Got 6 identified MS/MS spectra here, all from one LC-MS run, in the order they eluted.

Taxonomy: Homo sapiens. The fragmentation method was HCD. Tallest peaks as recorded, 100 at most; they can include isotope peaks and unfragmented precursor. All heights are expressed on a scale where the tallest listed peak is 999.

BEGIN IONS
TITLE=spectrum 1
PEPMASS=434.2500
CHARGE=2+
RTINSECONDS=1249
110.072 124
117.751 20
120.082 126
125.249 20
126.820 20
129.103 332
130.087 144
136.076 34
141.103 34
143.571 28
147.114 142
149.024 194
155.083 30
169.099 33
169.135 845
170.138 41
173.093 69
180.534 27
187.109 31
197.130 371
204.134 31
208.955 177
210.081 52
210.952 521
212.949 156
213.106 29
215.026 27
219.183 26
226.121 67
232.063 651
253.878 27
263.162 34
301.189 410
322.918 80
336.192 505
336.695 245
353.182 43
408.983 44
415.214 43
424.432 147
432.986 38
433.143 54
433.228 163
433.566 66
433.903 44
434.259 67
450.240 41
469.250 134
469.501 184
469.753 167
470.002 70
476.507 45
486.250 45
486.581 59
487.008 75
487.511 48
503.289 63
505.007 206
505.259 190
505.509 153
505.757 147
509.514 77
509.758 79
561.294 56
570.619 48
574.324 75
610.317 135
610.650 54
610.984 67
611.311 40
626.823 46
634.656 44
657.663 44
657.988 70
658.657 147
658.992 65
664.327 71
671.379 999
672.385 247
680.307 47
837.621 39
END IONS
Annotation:
m/z 147.114: y1
m/z 204.134: y2
m/z 301.189: y3
m/z 503.289: y5
m/z 574.324: y6
m/z 671.379: y7
m/z 336.192: y7^2+
m/z 197.130: b2
m/z 129.103: y1-H2O
m/z 130.087: y1-NH3
m/z 187.109: y2-NH3
m/z 169.135: a2
m/z 141.103: int PA-CO
m/z 155.083: int PG
m/z 169.099: int PA
m/z 173.093: int AT
m/z 170.138: a2 isotope
m/z 336.695: y7^2+ isotope
m/z 672.385: y7 isotope
Interpretation: PVPATTPGK
ID confidence: 0.90
Could also be: -
PTMs: none
Protein's organism: Homo sapiens
Order not fixed by the main ion series: P1-V2

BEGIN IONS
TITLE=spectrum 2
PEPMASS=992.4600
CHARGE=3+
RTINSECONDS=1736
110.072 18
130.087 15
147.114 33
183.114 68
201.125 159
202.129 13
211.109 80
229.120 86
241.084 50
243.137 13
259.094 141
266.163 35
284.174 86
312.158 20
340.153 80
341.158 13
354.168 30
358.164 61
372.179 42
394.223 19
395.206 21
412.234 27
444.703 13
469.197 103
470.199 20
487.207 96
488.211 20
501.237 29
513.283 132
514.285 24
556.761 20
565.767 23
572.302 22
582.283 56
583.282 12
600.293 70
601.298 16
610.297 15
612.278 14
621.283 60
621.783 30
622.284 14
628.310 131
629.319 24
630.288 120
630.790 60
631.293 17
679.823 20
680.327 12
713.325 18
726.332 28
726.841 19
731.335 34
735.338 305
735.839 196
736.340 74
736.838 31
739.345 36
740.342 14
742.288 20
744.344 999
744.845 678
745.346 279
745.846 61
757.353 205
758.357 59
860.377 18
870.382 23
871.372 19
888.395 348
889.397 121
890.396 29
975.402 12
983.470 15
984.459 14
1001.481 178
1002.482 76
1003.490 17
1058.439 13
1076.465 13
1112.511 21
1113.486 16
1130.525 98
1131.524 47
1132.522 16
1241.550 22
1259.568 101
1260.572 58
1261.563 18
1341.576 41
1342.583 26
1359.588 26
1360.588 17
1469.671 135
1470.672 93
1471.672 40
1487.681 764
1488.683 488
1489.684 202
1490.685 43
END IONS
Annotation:
m/z 147.114: y1
m/z 284.174: y2
m/z 412.234: y3
m/z 513.283: y4
m/z 628.310: y5
m/z 757.353: y6
m/z 888.395: y7
m/z 444.703: y7^2+
m/z 1001.481: y8
m/z 1130.525: y9
m/z 565.767: y9^2+
m/z 1259.568: y10
m/z 630.288: y10^2+
m/z 679.823: y11^2+
m/z 1487.681: y12
m/z 744.344: y12^2+
m/z 130.087: y1-NH3
m/z 266.163: y2-H2O
m/z 394.223: y3-H2O
m/z 395.206: y3-NH3
m/z 610.297: y5-H2O
m/z 739.345: y6-H2O
m/z 870.382: y7-H2O
m/z 871.372: y7-NH3
m/z 983.470: y8-H2O
m/z 984.459: y8-NH3
m/z 1112.511: y9-H2O
m/z 556.761: y9-H2O^2+
m/z 1241.550: y10-H2O
m/z 621.283: y10-H2O^2+
m/z 1469.671: y12-H2O
m/z 735.338: y12-H2O^2+
m/z 201.125: int EV-CO
m/z 211.109: int EV-H2O
m/z 229.120: int EV
m/z 241.084: int EE-H2O
m/z 243.137: int EL
m/z 259.094: int EE
m/z 340.153: int EVE-H2O
m/z 354.168: int EEL-H2O
m/z 358.164: int EVE
m/z 372.179: int EEL
m/z 487.207: int EVEE
m/z 110.072: immonium H
m/z 202.129: int EV-CO isotope
m/z 341.158: int EVE-H2O isotope
m/z 488.211: int EVEE isotope
m/z 514.285: y4 isotope
m/z 621.783: y10-H2O^2+ isotope
m/z 622.284: y10-H2O^2+ 2nd isotope
m/z 630.790: y10^2+ isotope
m/z 631.293: y10^2+ 2nd isotope
m/z 680.327: y11^2+ isotope
m/z 735.839: y12-H2O^2+ isotope
m/z 736.340: y12-H2O^2+ 2nd isotope
m/z 736.838: y12-H2O^2+ 3rd isotope
m/z 740.342: y6-H2O isotope
m/z 744.845: y12^2+ isotope
m/z 745.346: y12^2+ 2nd isotope
m/z 745.846: y12^2+ 3rd isotope
m/z 758.357: y6 isotope
m/z 889.397: y7 isotope
m/z 890.396: y7 2nd isotope
m/z 1002.482: y8 isotope
m/z 1003.490: y8 2nd isotope
m/z 1131.524: y9 isotope
m/z 1132.522: y9 2nd isotope
m/z 1260.572: y10 isotope
m/z 1470.672: y12-H2O isotope
m/z 1471.672: y12-H2O 2nd isotope
m/z 1488.683: y12 isotope
m/z 1489.684: y12 2nd isotope
m/z 1490.685: y12 3rd isotope
Interpretation: [+42.0106]-PQEEATLNEMFREVEELMEDTQHK
ID confidence: 0.99
Could also be: -
PTMs: acetylation on the N-terminus
Protein's organism: Homo sapiens
Order not fixed by the main ion series: P1-R12

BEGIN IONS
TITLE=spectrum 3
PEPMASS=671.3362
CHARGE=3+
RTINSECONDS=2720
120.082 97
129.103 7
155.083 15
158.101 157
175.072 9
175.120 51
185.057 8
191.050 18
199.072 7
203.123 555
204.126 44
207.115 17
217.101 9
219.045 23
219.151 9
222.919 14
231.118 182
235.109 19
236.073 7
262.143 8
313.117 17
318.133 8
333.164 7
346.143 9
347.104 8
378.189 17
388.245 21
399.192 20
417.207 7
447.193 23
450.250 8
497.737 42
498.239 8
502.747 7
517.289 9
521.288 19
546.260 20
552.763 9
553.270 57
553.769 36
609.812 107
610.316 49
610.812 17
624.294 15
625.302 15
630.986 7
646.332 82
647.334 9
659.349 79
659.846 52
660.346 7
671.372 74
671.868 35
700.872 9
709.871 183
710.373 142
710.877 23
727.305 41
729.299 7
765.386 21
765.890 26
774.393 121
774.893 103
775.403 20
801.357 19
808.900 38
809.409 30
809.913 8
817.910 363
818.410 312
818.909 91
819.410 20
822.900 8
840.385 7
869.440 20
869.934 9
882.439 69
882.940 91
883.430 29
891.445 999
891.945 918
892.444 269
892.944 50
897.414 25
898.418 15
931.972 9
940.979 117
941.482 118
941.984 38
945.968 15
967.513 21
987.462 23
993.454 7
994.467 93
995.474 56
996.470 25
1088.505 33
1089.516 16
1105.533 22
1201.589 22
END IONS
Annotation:
m/z 175.120: y1
m/z 388.245: y3
m/z 517.289: y4
m/z 646.332: y5
m/z 502.747: y9^2+
m/z 1105.533: y10
m/z 553.270: y10^2+
m/z 609.812: y11^2+
m/z 659.349: y12^2+
m/z 709.871: y13^2+
m/z 774.393: y14^2+
m/z 817.910: y15^2+
m/z 891.445: y16^2+
m/z 940.979: y17^2+
m/z 231.118: b2
m/z 378.189: b3
m/z 801.357: y7-NH3
m/z 987.462: y9-NH3
m/z 1088.505: y10-NH3
m/z 1201.589: y11-NH3
m/z 700.872: y13-H2O^2+
m/z 765.386: y14-H2O^2+
m/z 808.900: y15-H2O^2+
m/z 882.439: y16-H2O^2+
m/z 931.972: y17-H2O^2+
m/z 203.123: a2
m/z 207.115: int FS-CO
m/z 217.101: int FS-H2O
m/z 235.109: int FS
m/z 318.133: int SET
m/z 120.082: immonium F
m/z 204.126: a2 isotope
m/z 553.769: y10^2+ isotope
m/z 610.316: y11^2+ isotope
m/z 647.334: y5 isotope
m/z 659.846: y12^2+ isotope
m/z 660.346: y12^2+ 2nd isotope
m/z 710.373: y13^2+ isotope
m/z 710.877: y13^2+ 2nd isotope
m/z 765.890: y14-H2O^2+ isotope
m/z 774.893: y14^2+ isotope
m/z 809.409: y15-H2O^2+ isotope
m/z 809.913: y15-H2O^2+ 2nd isotope
m/z 818.410: y15^2+ isotope
m/z 818.909: y15^2+ 2nd isotope
m/z 819.410: y15^2+ 3rd isotope
m/z 882.940: y16-H2O^2+ isotope
m/z 891.945: y16^2+ isotope
m/z 892.444: y16^2+ 2nd isotope
m/z 892.944: y16^2+ 3rd isotope
m/z 941.482: y17^2+ isotope
m/z 941.984: y17^2+ 2nd isotope
m/z 1089.516: y10-NH3 isotope
Interpretation: MVFSETVITSVGDEEGRR
ID confidence: 0.99
Could also be: -
PTMs: none
Protein's organism: Homo sapiens
Order not fixed by the main ion series: S10-D13, G16-R17

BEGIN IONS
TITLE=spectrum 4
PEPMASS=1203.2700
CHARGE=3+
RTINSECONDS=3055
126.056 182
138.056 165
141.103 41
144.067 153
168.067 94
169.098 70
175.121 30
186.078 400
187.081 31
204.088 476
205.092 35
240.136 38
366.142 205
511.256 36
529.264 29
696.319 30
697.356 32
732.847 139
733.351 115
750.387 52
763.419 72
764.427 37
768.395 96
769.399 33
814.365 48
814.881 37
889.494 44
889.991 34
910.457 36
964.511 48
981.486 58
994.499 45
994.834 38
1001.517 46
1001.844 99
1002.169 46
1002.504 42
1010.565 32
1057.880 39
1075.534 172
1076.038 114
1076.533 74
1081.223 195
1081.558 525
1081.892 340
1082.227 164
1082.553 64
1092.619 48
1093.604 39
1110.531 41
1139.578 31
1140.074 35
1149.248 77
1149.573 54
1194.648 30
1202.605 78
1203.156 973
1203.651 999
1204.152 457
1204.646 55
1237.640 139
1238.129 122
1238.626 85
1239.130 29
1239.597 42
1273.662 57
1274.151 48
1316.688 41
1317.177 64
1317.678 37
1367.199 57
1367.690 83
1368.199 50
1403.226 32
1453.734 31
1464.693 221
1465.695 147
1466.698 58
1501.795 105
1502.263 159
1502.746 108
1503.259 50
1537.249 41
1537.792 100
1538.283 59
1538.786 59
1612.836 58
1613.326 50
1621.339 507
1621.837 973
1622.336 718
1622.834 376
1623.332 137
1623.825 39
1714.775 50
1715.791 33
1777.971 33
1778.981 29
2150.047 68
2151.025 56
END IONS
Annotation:
m/z 175.121: y1
m/z 696.319: y5
m/z 910.457: y7
m/z 981.486: y8
m/z 1110.531: y9
m/z 1239.597: y10
m/z 1464.693: y12
m/z 732.847: y12^2+
m/z 814.365: y13^2+
m/z 1714.775: y14
m/z 2150.047: y19
m/z 1075.534: y19^2+
m/z 1139.578: y20^2+
m/z 1237.640: y22^2+
m/z 1316.688: y24^2+
m/z 1367.199: y25^2+
m/z 1537.249: y29^2+
m/z 1621.339: y31^2+
m/z 1612.836: y31-NH3^2+
m/z 240.136: int APA
m/z 529.264: int PTATSA
m/z 733.351: y12^2+ isotope
m/z 1076.038: y19^2+ isotope
m/z 1076.533: y19^2+ 2nd isotope
m/z 1140.074: y20^2+ isotope
m/z 1367.690: y25^2+ isotope
m/z 1368.199: y25^2+ 2nd isotope
m/z 1465.695: y12 isotope
m/z 1466.698: y12 2nd isotope
m/z 1613.326: y31-NH3^2+ isotope
m/z 1621.837: y31^2+ isotope
m/z 1622.336: y31^2+ 2nd isotope
m/z 1622.834: y31^2+ 3rd isotope
m/z 1715.791: y14 isotope
Interpretation: PTAPAPAPTATSAPVKPGPALSYPQEEATLNEMFR
ID confidence: 0.90
Could also be: -
PTMs: none
Protein's organism: Homo sapiens
Order not fixed by the main ion series: P1-P4, A5-P6, A7-A10, S12-A13, P14-V15, P17-L21, P24-Q25, T29-L30, N31-F34

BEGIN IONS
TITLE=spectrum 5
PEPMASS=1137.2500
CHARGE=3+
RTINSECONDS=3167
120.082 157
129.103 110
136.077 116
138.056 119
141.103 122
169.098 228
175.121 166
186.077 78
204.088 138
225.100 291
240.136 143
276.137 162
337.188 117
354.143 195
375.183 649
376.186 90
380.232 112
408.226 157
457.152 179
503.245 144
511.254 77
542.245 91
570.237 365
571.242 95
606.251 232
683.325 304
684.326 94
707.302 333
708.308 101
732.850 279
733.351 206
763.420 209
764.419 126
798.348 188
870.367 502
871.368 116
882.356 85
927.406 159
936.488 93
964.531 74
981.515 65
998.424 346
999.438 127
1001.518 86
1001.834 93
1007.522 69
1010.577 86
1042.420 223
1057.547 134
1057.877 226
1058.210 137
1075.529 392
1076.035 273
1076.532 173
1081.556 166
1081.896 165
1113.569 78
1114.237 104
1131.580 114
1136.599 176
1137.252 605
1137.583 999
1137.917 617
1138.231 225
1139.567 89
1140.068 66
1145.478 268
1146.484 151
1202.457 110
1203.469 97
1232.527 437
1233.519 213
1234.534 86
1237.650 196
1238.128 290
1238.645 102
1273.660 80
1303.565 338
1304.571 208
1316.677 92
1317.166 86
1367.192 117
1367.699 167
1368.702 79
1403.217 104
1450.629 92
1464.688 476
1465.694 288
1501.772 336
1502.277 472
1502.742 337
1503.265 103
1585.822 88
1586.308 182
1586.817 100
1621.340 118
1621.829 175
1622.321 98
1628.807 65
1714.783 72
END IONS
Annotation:
m/z 175.121: y1
m/z 1464.688: y12
m/z 732.850: y12^2+
m/z 1714.783: y14
m/z 1075.529: y19^2+
m/z 1139.567: y20^2+
m/z 1237.650: y22^2+
m/z 1316.677: y24^2+
m/z 1367.192: y25^2+
m/z 1501.772: y28^2+
m/z 1585.822: y30^2+
m/z 1057.547: y30^3+
m/z 1621.340: y31^2+
m/z 1113.569: y32^3+
m/z 169.098: b2
m/z 240.136: b3
m/z 337.188: b4
m/z 408.226: b5
m/z 936.488: b11
m/z 964.531: b21-H2O^2+
m/z 141.103: a2
m/z 380.232: a5
m/z 1131.580: p-NH3^3+
m/z 1137.252: p^3+
m/z 120.082: immonium F
m/z 136.077: immonium Y
m/z 733.351: y12^2+ isotope
m/z 1057.877: y30^3+ isotope
m/z 1058.210: y30^3+ 2nd isotope
m/z 1076.035: y19^2+ isotope
m/z 1076.532: y19^2+ 2nd isotope
m/z 1137.583: p^3+ isotope
m/z 1137.917: p^3+ 2nd isotope
m/z 1140.068: y20^2+ isotope
m/z 1367.699: y25^2+ isotope
m/z 1465.694: y12 isotope
m/z 1502.277: y28^2+ isotope
m/z 1621.829: y31^2+ isotope
m/z 1622.321: y31^2+ 2nd isotope
Interpretation: APAPAPTATSAPVKPGPALSYPQEEATLNEMFR
ID confidence: 0.90
Could also be: -
PTMs: none
Protein's organism: Homo sapiens
Order not fixed by the main ion series: P6-A8, S10-A11, P12-V13, P15-L19, S20-Y21, P22-F32

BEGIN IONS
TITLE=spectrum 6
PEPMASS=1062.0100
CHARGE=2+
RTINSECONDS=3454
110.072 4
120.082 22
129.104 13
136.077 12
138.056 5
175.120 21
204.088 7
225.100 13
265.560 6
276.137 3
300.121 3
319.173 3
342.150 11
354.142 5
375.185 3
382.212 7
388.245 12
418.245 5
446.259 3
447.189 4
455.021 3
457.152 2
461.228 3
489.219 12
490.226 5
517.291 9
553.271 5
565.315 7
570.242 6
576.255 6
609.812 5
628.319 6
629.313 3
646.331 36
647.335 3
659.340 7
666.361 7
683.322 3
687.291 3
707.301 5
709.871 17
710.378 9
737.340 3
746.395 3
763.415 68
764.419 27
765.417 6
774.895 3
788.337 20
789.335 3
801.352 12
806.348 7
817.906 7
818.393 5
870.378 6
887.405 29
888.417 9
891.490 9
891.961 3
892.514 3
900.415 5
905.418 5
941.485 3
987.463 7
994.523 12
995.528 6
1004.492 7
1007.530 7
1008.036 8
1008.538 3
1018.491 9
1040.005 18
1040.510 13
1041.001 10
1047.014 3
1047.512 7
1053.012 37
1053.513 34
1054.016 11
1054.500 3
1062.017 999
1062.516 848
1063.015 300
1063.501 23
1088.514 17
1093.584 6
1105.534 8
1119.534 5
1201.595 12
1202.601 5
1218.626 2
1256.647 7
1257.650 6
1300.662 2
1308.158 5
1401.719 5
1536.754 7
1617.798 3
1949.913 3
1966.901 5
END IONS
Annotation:
m/z 175.120: y1
m/z 388.245: y3
m/z 517.291: y4
m/z 646.331: y5
m/z 818.393: y7
m/z 1004.492: y9
m/z 1105.534: y10
m/z 553.271: y10^2+
m/z 1218.626: y11
m/z 609.812: y11^2+
m/z 659.340: y12^2+
m/z 709.871: y13^2+
m/z 817.906: y15^2+
m/z 342.150: b3
m/z 489.219: b4
m/z 576.255: b5
m/z 806.348: b7
m/z 905.418: b8
m/z 1018.491: b9
m/z 1119.534: b10
m/z 628.319: y5-H2O
m/z 629.313: y5-NH3
m/z 801.352: y7-NH3
m/z 900.415: y8-NH3
m/z 987.463: y9-NH3
m/z 1088.514: y10-NH3
m/z 1201.595: y11-NH3
m/z 1300.662: y12-NH3
m/z 1401.719: y13-NH3
m/z 1617.798: y15-NH3
m/z 687.291: b6-H2O
m/z 788.337: b7-H2O
m/z 887.405: b8-H2O
m/z 461.228: a4
m/z 1053.012: p-H2O^2+
m/z 1062.017: p^2+
m/z 120.082: immonium F
m/z 490.226: b4 isotope
m/z 647.335: y5 isotope
m/z 710.378: y13^2+ isotope
m/z 789.335: b7-H2O isotope
m/z 1053.513: p-H2O^2+ isotope
m/z 1054.016: p-H2O^2+ 2nd isotope
m/z 1062.516: p^2+ isotope
m/z 1063.015: p^2+ 2nd isotope
m/z 1202.601: y11-NH3 isotope
Interpretation: [-17.0265]-QMVFSETVITSVGDEEGRR
ID confidence: 0.90
Could also be: -
PTMs: cyclisation to pyroglutamate on the N-terminus
Protein's organism: Homo sapiens
Order not fixed by the main ion series: Q1-V3, S11-V12, G13-D14, G17-R18